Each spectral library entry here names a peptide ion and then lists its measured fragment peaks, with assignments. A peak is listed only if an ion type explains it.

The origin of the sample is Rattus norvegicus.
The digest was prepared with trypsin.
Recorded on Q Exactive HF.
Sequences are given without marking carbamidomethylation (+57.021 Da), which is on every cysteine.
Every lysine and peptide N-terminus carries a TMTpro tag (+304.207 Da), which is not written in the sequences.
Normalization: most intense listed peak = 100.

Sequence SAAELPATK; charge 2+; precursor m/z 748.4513
peak 305.214 28 (whole tag)
peak 364.252 5 (a1)
peak 451.320 51 (y1)
peak 463.284 11 (b2)
peak 534.320 15 (b3)
peak 552.367 15 (y2)
peak 635.369 9 (a4)
peak 663.363 61 (b4)
peak 720.460 85 (y4)
peak 739.449 6 (precursor-18^2+)
peak 776.448 66 (b5)
peak 833.541 21 (y5)
peak 944.534 10 (b7)
peak 962.588 6 (y6)
peak 1033.625 5 (y7)
peak 1045.585 6 (b8)
peak 1495.899 100 (precursor)
Confidence: 99%